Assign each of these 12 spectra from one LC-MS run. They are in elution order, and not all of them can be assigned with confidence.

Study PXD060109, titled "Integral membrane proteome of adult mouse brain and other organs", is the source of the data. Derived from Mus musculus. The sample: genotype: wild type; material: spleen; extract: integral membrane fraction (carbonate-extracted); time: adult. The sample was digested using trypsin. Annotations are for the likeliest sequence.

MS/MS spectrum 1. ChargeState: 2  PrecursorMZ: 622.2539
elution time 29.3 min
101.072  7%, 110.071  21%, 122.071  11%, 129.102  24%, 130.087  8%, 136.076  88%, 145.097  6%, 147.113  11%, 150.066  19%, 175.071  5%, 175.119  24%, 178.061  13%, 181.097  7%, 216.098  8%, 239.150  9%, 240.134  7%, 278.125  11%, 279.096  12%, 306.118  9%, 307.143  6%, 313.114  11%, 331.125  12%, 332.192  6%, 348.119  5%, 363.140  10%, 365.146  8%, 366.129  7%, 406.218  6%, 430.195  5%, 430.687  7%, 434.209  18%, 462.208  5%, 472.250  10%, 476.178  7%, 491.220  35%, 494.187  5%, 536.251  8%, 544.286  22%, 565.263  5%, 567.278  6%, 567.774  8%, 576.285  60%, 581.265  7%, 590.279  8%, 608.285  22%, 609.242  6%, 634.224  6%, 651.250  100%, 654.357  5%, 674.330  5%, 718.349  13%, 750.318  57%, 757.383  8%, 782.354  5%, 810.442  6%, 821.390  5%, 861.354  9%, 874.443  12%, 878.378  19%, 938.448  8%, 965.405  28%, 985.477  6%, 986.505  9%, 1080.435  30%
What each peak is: 175.119: y1, 491.220: y5, 651.250: y6, 750.318: y7, 878.378: y8, 965.405: y9, 1080.435: y10, 279.096: b2, 366.129: b3, 494.187: b4, 634.224: y6-NH3, 861.354: y8-NH3, 430.687: y8-H2O^2+, 348.119: b3-H2O, 476.178: b4-H2O, 216.098: int(SQ), 313.114: int(N(+0.98)SQ-H2O), 331.125: int(N(+0.98)SQ), 430.195: int(N(+0.98)SQV), 101.072: immonium Q, 136.076: immonium Y
Matches: {"YN(+0.98)SQVC(+57.02)GGSDR": "confident, 99%"}
Chemical formula: C48H74N16O21S
Mass error: -0.2 ppm
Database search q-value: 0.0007
Residues the ladder does not order: G7-D10

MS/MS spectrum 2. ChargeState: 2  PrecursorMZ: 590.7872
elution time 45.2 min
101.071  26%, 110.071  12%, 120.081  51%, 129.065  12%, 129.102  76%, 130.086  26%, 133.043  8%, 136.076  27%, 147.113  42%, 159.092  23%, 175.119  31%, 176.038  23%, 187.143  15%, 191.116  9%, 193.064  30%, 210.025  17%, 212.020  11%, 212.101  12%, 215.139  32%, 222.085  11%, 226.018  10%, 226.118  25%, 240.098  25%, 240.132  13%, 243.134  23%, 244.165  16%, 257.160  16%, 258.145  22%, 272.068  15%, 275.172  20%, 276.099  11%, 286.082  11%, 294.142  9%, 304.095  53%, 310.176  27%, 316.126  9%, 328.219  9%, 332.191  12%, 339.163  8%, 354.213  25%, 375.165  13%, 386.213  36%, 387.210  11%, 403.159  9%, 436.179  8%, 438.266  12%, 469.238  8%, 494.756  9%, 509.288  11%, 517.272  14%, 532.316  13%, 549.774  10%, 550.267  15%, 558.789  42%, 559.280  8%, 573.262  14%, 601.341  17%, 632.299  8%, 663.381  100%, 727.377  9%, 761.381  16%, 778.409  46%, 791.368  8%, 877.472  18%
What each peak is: 147.113: y1, 310.176: y2, 438.266: y3, 663.381: y5, 332.191: y5^2+, 778.409: y6, 877.472: y7, 176.038: b1, 304.095: b2, 403.159: b3, 129.102: y1-H2O, 130.086: y1-NH3, 761.381: y6-NH3, 494.756: y8-NH3^2+, 240.098: b2-CH4SO, 286.082: b2-H2O, 339.163: b3-CH4SO, 276.099: a2, 375.165: a3, 558.789: prec-CH4SO^2+, 354.213: int(PQK), 469.238: int(DPQK), 517.272: int(PQKY), 101.071: immonium Q, 136.076: immonium Y
Matches: {"(+27.99)-M(+15.99)QVDPQKYK": "fairly confident, 90%"}
Chemical formula: C51H81N13O17S
Mass error: +0.4 ppm
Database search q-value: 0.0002
Residues the ladder does not order: P5-Q6

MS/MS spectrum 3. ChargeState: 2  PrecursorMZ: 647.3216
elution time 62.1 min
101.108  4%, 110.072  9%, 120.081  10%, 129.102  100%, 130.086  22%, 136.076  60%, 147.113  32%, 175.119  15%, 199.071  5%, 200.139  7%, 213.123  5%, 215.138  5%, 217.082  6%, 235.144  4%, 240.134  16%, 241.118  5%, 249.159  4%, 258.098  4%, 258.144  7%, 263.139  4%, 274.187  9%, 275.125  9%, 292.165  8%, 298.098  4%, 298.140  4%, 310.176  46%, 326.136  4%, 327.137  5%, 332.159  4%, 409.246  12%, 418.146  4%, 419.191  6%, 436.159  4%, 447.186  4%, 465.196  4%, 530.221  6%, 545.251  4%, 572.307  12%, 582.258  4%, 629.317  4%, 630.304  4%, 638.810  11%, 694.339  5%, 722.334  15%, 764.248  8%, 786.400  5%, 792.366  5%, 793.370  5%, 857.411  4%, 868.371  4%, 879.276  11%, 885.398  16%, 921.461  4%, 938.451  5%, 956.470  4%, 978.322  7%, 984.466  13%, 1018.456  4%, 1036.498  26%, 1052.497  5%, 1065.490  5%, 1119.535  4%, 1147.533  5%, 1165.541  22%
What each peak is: 147.113: y1, 310.176: y2, 409.246: y3, 572.307: y4, 786.400: y6, 1036.498: y8, 1165.541: y9, 258.144: b2, 722.334: b6, 885.398: b7, 984.466: b8, 1147.533: b9, 129.102: y1-H2O, 130.086: y1-NH3, 292.165: y2-H2O, 240.134: b2-H2O, 241.118: b2-NH3, 868.371: b7-NH3, 101.108: a1, 694.339: a6, 956.470: a8, 1119.535: a9, 638.810: prec-NH3^2+, 199.071: int(ES-H2O), 217.082: int(ES), 235.144: int(VY-CO), 263.139: int(VY), 465.196: int(SYS(+27.99)V), 136.076: immonium Y
Matches: {"KESYS(+27.99)VYVYK": "leaning, 70%", "KES(+27.99)YSVYVYK": "doubtful, 15%"}
These differ only in where the modification sits.

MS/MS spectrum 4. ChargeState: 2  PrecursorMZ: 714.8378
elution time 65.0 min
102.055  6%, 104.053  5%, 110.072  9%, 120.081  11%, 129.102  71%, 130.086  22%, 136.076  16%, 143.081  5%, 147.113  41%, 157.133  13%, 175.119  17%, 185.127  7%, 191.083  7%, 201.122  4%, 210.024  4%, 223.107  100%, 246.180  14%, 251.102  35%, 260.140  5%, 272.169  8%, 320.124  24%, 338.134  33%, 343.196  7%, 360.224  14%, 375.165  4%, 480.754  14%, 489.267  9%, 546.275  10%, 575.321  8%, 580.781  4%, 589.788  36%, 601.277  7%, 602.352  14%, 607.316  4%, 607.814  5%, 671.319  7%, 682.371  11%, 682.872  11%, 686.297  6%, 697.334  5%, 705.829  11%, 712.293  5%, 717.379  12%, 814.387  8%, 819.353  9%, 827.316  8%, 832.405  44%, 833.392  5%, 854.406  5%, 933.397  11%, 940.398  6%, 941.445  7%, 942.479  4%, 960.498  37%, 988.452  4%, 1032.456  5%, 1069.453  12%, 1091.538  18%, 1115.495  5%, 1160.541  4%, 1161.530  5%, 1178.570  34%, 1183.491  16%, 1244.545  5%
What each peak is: 147.113: y1, 246.180: y2, 360.224: y3, 489.267: y4, 602.352: y5, 717.379: y6, 832.405: y7, 960.498: y8, 480.754: y8^2+, 1091.538: y9, 546.275: y9^2+, 1178.570: y10, 589.788: y10^2+, 671.319: y11^2+, 251.102: b2, 338.134: b3, 712.293: b6, 827.316: b7, 940.398: b8, 1069.453: b9, 1183.491: b10, 129.102: y1-H2O, 130.086: y1-NH3, 343.196: y3-NH3, 814.387: y7-H2O, 942.479: y8-H2O, 1161.530: y10-NH3, 580.781: y10-H2O^2+, 320.124: b3-H2O, 223.107: a2, 705.829: prec-H2O^2+, 260.140: int(MK), 102.055: immonium E, 104.053: immonium M, 136.076: immonium Y
Matches: {"SYSMKDDLENVK": "confident, 99%"}
Chemical formula: C60H97N15O23S
Mass error: +0.6 ppm
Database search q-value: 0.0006
Specificity: one end was not made by the enzyme
Residues the ladder does not order: none

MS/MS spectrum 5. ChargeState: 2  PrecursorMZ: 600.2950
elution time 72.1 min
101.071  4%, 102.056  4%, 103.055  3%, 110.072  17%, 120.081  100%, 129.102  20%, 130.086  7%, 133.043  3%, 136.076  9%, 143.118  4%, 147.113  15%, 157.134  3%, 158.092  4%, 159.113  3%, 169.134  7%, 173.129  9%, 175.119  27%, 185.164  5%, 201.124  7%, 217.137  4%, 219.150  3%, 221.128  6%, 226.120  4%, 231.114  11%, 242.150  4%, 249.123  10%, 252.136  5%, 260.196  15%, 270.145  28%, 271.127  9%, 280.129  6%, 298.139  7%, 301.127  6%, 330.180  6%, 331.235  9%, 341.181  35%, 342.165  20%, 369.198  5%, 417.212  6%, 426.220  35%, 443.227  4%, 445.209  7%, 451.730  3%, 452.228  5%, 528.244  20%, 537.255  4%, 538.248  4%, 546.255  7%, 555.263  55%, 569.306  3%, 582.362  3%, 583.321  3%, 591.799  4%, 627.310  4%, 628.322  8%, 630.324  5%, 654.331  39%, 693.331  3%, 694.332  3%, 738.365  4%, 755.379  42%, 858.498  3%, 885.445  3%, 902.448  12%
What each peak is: 175.119: y1, 369.198: y3, 426.220: y4, 555.263: y5, 654.331: y6, 755.379: y7, 902.448: y8, 451.730: y8^2+, 298.139: b3, 445.209: b4, 546.255: b5, 158.092: y1-NH3, 537.255: y5-H2O, 280.129: b3-H2O, 528.244: b5-H2O, 627.310: b6-H2O, 102.056: a1, 270.145: a3, 417.212: a4, 173.129: int(TV-CO), 201.124: int(TV), 221.128: int(FT-CO), 231.114: int(FT-H2O), 249.123: int(FT), 110.072: immonium H, 120.081: immonium F
Matches: {"ES(-18.01)VFTVEGGHR": "tentative, 45%", "E(-18.01)SVFTVEGGHR": "tentative, 40%"}
These differ only in where the modification sits.

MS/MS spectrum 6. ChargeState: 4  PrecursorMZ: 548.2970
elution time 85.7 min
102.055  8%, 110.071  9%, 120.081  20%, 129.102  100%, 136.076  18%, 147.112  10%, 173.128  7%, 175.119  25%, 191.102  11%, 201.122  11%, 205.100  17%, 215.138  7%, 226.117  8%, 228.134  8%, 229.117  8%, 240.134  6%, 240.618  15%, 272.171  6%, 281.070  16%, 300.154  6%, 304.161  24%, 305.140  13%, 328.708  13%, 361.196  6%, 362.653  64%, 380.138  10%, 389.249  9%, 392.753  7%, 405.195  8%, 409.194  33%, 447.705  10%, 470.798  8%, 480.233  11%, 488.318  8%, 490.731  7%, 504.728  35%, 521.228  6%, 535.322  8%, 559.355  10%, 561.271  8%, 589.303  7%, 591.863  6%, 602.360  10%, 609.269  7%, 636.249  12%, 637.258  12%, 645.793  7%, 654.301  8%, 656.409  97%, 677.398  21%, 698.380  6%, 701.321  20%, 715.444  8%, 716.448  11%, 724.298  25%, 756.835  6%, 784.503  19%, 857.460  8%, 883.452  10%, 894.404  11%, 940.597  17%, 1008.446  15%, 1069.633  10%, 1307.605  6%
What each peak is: 175.119: y1, 389.249: y3, 488.318: y4, 559.355: y5, 656.409: y6, 328.708: y6^2+, 784.503: y7, 392.753: y7^2+, 940.597: y9, 470.798: y9^2+, 1069.633: y10, 535.322: y10^2+, 591.863: y11^2+, 677.398: y13^2+, 409.194: b3, 205.100: b3^2+, 480.233: b4, 240.618: b4^2+, 609.269: b5, 305.140: b5^2+, 724.298: b6, 362.653: b6^2+, 894.404: b8, 447.705: b8^2+, 1008.446: b9, 504.728: b9^2+, 561.271: b10^2+, 1307.605: b12, 654.301: b12^2+, 645.793: b12-NH3^2+, 201.122: int(DL-CO), 215.138: int(LT), 228.134: int(NL), 229.117: int(DL), 300.154: int(LEG), 102.055: immonium E, 110.071: immonium H
Matches: {"(+27.99)-RSHAEDLGNLEGVKPAVLTR": "leaning, 70%", "RS(+27.99)HAEDLGNLEGVKPAVLTR": "doubtful, 15%"}
These differ only in where the modification sits.

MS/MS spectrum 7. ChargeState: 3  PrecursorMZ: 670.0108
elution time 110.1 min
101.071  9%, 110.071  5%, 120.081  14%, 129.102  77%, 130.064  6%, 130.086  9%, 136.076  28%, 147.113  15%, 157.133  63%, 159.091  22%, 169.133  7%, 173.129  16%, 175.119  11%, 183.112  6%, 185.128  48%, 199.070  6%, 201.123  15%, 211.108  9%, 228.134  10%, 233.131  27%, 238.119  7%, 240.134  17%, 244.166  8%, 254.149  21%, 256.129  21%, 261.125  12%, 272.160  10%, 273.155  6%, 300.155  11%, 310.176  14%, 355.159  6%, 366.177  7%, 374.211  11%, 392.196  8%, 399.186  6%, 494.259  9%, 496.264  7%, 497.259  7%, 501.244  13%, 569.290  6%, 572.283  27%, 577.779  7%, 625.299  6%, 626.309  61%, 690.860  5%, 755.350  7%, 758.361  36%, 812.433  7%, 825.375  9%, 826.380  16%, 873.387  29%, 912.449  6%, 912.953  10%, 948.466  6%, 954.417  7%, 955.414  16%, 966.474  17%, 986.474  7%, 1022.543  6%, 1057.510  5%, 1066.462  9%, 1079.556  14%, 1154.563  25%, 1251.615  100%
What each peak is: 175.119: y1, 501.244: y3, 572.283: y4, 758.361: y5, 873.387: y6, 986.474: y7, 1057.510: y8, 1154.563: y9, 577.779: y9^2+, 1251.615: y10, 626.309: y10^2+, 912.449: y15^2+, 185.128: b2, 272.160: b3, 1022.543: b10, 254.149: b3-H2O, 157.133: a2, 244.166: a3, 173.129: int(SL-CO), 183.112: int(SL-H2O), 201.123: int(SL), 300.155: int(AID), 494.259: int(PPAID), 136.076: immonium Y, 159.091: immonium W, 912.953: y15^2+ isotope
Matches: {"LASLS(+27.99)EKPPAIDWAYYR": "tentative, 60%", "LASLSEK(+27.99)PPAIDWAYYR": "doubtful, 25%"}
These differ only in where the modification sits.

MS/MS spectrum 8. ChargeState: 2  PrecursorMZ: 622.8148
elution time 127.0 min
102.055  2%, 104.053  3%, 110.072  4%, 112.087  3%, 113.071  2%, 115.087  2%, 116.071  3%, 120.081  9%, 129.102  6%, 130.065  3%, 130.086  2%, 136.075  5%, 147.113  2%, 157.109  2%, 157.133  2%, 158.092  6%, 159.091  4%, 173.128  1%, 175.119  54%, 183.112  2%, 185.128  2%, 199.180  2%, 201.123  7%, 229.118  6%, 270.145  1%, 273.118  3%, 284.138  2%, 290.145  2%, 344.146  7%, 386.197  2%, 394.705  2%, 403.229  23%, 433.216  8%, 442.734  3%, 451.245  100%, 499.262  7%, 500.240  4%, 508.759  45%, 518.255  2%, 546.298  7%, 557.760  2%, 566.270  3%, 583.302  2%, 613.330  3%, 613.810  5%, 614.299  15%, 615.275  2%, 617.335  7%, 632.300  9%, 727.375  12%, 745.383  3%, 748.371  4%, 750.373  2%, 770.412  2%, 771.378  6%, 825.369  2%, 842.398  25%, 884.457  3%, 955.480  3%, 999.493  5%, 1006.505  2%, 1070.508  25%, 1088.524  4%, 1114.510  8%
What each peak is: 175.119: y1, 290.145: y2, 403.229: y3, 518.255: y4, 632.300: y5, 394.705: y6^2+, 451.245: y7^2+, 508.759: y8^2+, 566.270: y9^2+, 229.118: b2, 344.146: b3, 613.330: b5, 727.375: b6, 842.398: b7, 955.480: b8, 1070.508: b9, 157.109: y1-H2O, 158.092: y1-NH3, 273.118: y2-NH3, 500.240: y4-H2O, 615.275: y5-NH3, 771.378: y6-NH3, 884.457: y7-NH3, 442.734: y7-NH3^2+, 999.493: y8-NH3, 1114.510: y9-NH3, 557.760: y9-NH3^2+, 825.369: b7-NH3, 201.123: a2, 613.810: prec-H2O^2+, 614.299: prec-NH3^2+, 499.262: int(DLRN), 112.087: immonium R-NH3
Matches: {"LDDLRNDLDR": "confident, 99%"}
Chemical formula: C50H85N17O20
Mass error: -0.5 ppm
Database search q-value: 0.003
Specificity: one end was not made by the enzyme
Residues the ladder does not order: none

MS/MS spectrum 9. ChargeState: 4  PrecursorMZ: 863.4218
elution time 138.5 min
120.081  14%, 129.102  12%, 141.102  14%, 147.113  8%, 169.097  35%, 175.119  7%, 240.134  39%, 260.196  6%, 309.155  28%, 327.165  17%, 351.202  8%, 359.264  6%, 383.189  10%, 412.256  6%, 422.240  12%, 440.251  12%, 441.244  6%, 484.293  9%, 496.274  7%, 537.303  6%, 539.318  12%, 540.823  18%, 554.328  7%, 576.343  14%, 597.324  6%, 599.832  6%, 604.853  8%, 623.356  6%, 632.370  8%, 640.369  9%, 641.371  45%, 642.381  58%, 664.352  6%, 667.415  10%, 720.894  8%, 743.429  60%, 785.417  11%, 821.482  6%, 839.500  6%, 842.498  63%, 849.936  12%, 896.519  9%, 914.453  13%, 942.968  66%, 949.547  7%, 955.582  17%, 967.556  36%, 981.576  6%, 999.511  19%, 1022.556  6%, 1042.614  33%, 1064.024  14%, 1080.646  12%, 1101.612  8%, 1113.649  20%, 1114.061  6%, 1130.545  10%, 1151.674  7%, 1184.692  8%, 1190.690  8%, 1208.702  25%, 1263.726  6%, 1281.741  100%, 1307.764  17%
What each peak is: 175.119: y1, 599.832: y11^2+, 664.352: y12^2+, 720.894: y13^2+, 785.417: y14^2+, 849.936: y15^2+, 914.453: y16^2+, 942.968: y17^2+, 999.511: y18^2+, 1064.024: y19^2+, 120.081: immonium F
Matches: {"AEKTS(+79.97)PTPSVFVELGEEELEAVTARPEAVER": "leaning, 65%", "AEKTSPT(+79.97)PSVFVELGEEELEAVTARPEAVER": "doubtful, 10%", "AEKT(+79.97)SPTPSVFVELGEEELEAVTARPEAVER": "doubtful, 5%", "AEKTSPTPS(+79.97)VFVELGEEELEAVTARPEAVER": "doubtful, 5%"}
These differ only in where the modification sits.

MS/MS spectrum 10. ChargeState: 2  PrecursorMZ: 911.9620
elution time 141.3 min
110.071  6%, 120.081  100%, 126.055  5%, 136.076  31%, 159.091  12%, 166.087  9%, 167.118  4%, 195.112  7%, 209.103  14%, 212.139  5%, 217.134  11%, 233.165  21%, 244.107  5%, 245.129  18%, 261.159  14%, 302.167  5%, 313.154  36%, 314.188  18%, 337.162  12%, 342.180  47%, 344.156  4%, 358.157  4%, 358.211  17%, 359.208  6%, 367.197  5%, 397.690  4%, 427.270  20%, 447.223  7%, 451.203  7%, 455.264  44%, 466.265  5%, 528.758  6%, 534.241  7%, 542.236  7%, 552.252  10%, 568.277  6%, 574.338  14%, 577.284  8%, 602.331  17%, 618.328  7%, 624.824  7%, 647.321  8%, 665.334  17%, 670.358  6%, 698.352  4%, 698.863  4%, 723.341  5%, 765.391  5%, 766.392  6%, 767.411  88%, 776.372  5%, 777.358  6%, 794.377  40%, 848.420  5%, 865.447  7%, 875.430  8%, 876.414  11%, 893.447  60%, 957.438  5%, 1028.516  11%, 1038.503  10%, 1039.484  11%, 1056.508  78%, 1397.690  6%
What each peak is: 166.087: y1, 313.154: y2, 670.358: y5, 767.411: y6, 209.103: b2, 337.162: b3, 451.203: b4, 552.252: b5, 665.334: b6, 794.377: b7, 397.690: b7^2+, 893.447: b8, 447.223: b8^2+, 1056.508: b9, 528.758: b9^2+, 577.284: b10^2+, 1397.690: b12, 534.241: b5-H2O, 647.321: b6-H2O, 776.372: b7-H2O, 777.358: b7-NH3, 875.430: b8-H2O, 876.414: b8-NH3, 1038.503: b9-H2O, 1039.484: b9-NH3, 568.277: b10-H2O^2+, 865.447: a8, 1028.516: a9, 167.118: int(PP-CO), 195.112: int(PP), 217.134: int(PF-CO), 233.165: int(FL-CO), 245.129: int(PF), 261.159: int(FL), 342.180: int(PPF), 344.156: int(QNT), 358.211: int(PFL), 455.264: int(PPFL), 602.331: int(PPFLF), 110.071: immonium H, 120.081: immonium F, 136.076: immonium Y
Matches: {"AHQNTLEVYPPFLFF": "confident, 99%"}
Chemical formula: C90H123N19O22
Mass error: +0.2 ppm
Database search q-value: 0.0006
Specificity: one end was not made by the enzyme
Residues the ladder does not order: A1-H2, P11-F12

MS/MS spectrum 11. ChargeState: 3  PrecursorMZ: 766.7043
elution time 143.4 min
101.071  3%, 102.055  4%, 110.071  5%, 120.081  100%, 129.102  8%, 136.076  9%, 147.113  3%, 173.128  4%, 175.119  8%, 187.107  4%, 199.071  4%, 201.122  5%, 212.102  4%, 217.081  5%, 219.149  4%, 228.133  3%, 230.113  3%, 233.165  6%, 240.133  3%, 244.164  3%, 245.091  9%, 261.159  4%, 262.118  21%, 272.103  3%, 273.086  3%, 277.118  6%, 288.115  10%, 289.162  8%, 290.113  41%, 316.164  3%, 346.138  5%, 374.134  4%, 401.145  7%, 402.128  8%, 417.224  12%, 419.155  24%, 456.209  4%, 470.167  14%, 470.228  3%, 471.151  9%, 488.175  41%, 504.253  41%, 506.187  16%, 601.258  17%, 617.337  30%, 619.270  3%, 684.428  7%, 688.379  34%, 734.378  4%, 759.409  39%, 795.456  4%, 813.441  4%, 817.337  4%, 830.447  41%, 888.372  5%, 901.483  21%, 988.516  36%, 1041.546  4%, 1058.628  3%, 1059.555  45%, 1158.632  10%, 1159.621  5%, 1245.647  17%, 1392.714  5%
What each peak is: 175.119: y1, 289.162: y2, 417.224: y3, 504.253: y4, 617.337: y5, 688.379: y6, 759.409: y7, 830.447: y8, 901.483: y9, 988.516: y10, 1059.555: y11, 1158.632: y12, 1245.647: y13, 1392.714: y14, 290.113: b2, 419.155: b3, 506.187: b4, 619.270: b5, 1041.546: y11-H2O, 272.103: b2-H2O, 273.086: b2-NH3, 401.145: b3-H2O, 402.128: b3-NH3, 488.175: b4-H2O, 601.258: b5-H2O, 817.337: b7-H2O, 888.372: b8-H2O, 262.118: a2, 173.128: int(SL-CO), 187.107: int(SV), 199.071: int(ES-H2O), 201.122: int(SL), 212.102: int(ASA-H2O), 217.081: int(ES), 230.113: int(ASA), 277.118: int(FE), 101.071: immonium Q, 102.055: immonium E, 120.081: immonium F
Matches: {"(+27.99)-NFESLSEAFSVASAAAALSQNR": "fairly confident, 85%"}
Chemical formula: C98H152N28O36
Mass error: -0.6 ppm
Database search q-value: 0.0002
Residues the ladder does not order: N1-F2, S6-A8

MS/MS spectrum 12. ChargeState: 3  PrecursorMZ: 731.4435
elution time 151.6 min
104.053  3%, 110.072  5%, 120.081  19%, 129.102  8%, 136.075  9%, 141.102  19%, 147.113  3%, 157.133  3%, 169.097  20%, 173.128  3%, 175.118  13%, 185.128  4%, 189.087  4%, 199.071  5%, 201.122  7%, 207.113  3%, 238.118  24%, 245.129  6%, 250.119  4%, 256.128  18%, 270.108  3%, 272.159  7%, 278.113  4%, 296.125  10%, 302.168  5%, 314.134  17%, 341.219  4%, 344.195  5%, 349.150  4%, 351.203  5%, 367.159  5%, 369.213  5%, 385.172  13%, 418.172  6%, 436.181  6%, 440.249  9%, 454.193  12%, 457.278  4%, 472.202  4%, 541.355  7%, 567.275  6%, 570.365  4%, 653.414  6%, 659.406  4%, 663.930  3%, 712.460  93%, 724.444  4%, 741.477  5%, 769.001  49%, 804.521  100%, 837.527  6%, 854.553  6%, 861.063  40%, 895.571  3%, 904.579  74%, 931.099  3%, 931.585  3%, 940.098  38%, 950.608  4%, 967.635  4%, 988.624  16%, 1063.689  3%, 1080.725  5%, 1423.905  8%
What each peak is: 175.118: y1, 541.355: y4, 741.477: y6, 854.553: y7, 967.635: y8, 1080.725: y9, 663.930: y11^2+, 1423.905: y12, 712.460: y12^2+, 769.001: y13^2+, 804.521: y14^2+, 861.063: y15^2+, 904.579: y16^2+, 940.098: y17^2+, 988.624: y18^2+, 314.134: b3, 385.172: b4, 472.202: b5, 724.444: y6-NH3, 837.527: y7-NH3, 950.608: y8-NH3, 1063.689: y9-NH3, 895.571: y16-H2O^2+, 931.099: y17-H2O^2+, 931.585: y17-NH3^2+, 199.071: b2-H2O, 296.125: b3-H2O, 367.159: b4-H2O, 454.193: b5-H2O, 567.275: b6-H2O, 189.087: a2, 141.102: int(PA-CO), 157.133: int(LA-CO), 169.097: int(PA), 173.128: int(SL-CO), 185.128: int(LA), 201.122: int(SL), 238.118: int(PAS-H2O), 245.129: int(PF), 256.128: int(PAS), 272.159: int(ASL), 344.195: int(PFV), 369.213: int(PASL), 440.249: int(PASLA), 457.278: int(LPFV), 570.365: int(PFVLI), 120.081: immonium F
Matches: {"(+27.99)-STPASLALPFVLILTVPLRR": "tentative, 60%", "S(+27.99)TPASLALPFVLILTVPLRR": "doubtful, 15%", "ST(+27.99)PASLALPFVLILTVPLRR": "doubtful, 10%"}
These differ only in where the modification sits.